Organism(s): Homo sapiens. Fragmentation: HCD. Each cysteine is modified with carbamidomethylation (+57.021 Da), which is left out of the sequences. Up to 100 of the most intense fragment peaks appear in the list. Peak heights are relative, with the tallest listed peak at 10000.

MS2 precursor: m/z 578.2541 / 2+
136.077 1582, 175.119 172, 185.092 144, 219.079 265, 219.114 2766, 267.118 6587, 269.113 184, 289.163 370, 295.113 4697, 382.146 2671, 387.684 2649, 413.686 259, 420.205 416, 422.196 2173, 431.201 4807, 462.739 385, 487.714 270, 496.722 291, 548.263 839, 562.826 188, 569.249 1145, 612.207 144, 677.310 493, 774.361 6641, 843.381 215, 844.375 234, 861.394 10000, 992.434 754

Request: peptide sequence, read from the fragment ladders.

The precursor appears at m/z 578.2541 with charge 2+; its neutral mass is 1154.494 Da.

y series, read from the C-terminus, starting from water plus a proton (19.018):
y1 175.119: +156.101 = R
y2 289.163: +114.044 = N
y3 420.205: +131.042 = M
y4 548.263: +128.058 = Q
y5 677.310: +129.047 = E
y6 774.361: +97.051 = P
y7 861.394: +87.033 = S
y8 992.434: +131.040 = M
What remains between the final y ion and the whole peptide (MH+)? 163.07 = Y

Reading the b ions from the N-terminus, with a proton (1.007) as the start:
b2 295.113: +294.106 = a gap that may be F + M(+15.99), or M + Y (this step gives no order)
b3 382.146: +87.033 = S

The peptide matched here is YMSPEQMNR; its mass is calculated as 1154.485 Da.

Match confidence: very strong, 99%
Peaks accounted for: y1 +R 175.119, y2 +N 289.163, y3 +M 420.205, y4 +Q 548.263, y5 +E 677.310, y6 +P 774.361, y6²⁺ 387.684, y7 +S 861.394, y7²⁺ 431.201, y8 +M 992.434, y8²⁺ 496.722, b2 +YM 295.113, b3 +S 382.146, y7-H2O 843.381, y7-NH3 844.375, y7-H2O²⁺ 422.196, y8-H2O²⁺ 487.714, a2 267.118, prec-H2O²⁺ 569.249, SP internal 185.092, imm(Y) 136.077